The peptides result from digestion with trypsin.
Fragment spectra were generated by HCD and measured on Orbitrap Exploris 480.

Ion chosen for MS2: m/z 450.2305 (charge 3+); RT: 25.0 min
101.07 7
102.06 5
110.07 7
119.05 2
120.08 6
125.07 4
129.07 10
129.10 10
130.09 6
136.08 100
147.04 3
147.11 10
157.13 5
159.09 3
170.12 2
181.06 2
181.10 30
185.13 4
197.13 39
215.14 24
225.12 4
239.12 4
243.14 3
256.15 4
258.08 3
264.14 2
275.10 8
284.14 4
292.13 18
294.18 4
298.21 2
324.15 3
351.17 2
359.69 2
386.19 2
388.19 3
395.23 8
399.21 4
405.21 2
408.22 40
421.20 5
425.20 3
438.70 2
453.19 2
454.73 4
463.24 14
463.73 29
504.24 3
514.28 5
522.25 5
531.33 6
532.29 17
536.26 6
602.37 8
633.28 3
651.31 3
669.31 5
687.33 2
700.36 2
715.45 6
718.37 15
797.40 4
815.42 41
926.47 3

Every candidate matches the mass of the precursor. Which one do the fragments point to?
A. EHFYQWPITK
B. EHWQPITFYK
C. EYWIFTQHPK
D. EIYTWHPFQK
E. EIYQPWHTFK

E, i.e. EIYQPWHTFK.

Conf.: 99%
Interpreted peaks:
| m/z | ion |
|---|---|
| 101.07 | Imm-Q |
| 102.06 | a1 |
| 110.07 | Imm-H |
| 120.08 | Imm-F |
| 129.10 | y1-H2O |
| 130.09 | y1-NH3 |
| 136.08 | Imm-Y |
| 147.11 | y1 |
| 159.09 | Imm-W |
| 215.14 | a2 |
| 225.12 | b2-H2O |
| 239.12 | internal HT |
| 243.14 | b2 |
| 256.15 | internal PW-CO |
| 264.14 | internal YQ-CO |
| 284.14 | internal PW |
| 292.13 | internal YQ |
| 294.18 | y2 |
| 324.15 | internal WH |
| 351.17 | y5-NH3++ |
| 359.69 | y5++ |
| 386.19 | internal HTF |
| 388.19 | b3-H2O |
| 395.23 | y3 |
| 399.21 | y6-H2O++ |
| 405.21 | internal IYQ |
| 408.22 | y6++ |
| 421.20 | internal PWH |
| 463.24 | y7-H2O++ |
| 463.73 | y7-NH3++ |
| 514.28 | y4-H2O |
| 522.25 | internal PWHT |
| 532.29 | y4 |
| 700.36 | y5-H2O |
| 718.37 | y5 |
| 815.42 | y6 |